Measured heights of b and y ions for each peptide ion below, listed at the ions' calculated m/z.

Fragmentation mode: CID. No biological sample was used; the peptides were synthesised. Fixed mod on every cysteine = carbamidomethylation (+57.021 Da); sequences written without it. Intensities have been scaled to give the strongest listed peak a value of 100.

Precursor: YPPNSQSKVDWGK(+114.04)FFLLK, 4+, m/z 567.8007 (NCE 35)
260.197,1.0% [y2+]
261.123,5.0% [b2+]
373.281,1.0% [y3+]
455.281,2.0% [y6++]
498.954,2.0% [y11+++]
501.256,1.0% [b9++]
520.349,3.0% [y4+]
534.595,4.0% [b13+++]
559.251,6.0% [b5+]
576.832,5.0% [y8++]
632.641,2.0% [b15+++]
637.676,1.0% [y15+++]
651.809,2.0% [b11++]
667.418,5.0% [y5+]
670.027,1.0% [y16+++]
670.335,100.0% [b16+++]
680.320,1.0% [b12++]
683.880,1.0% [y10++]
687.310,1.0% [b6+]
702.377,18.0% [y17+++]
708.030,2.0% [b17+++]
791.443,1.0% [y12++]

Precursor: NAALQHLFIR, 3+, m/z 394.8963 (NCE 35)
186.087,9.0% [b2+]
257.124,3.0% [b3+]
343.211,2.0% [y5++]
370.208,14.0% [b4+]
407.240,5.0% [y6++]
435.271,2.0% [y3+]
463.782,18.0% [y7++]
499.301,100.0% [y8++]
534.819,6.0% [y9++]
548.355,1.0% [y4+]

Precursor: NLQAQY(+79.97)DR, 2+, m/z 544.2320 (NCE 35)
175.119,4.0% [y1+]
228.134,19.0% [b2+]
290.146,5.0% [y2+]
331.121,2.0% [y4++]
356.193,34.0% [b3+]
427.230,21.0% [b4+]
430.669,31.0% [y6++]
487.211,21.0% [y7++]
533.176,26.0% [y3+]
555.289,5.0% [b5+]
661.234,28.0% [y4+]
732.271,100.0% [y5+]
798.318,4.0% [b6+]
860.330,21.0% [y6+]
913.345,4.0% [b7+]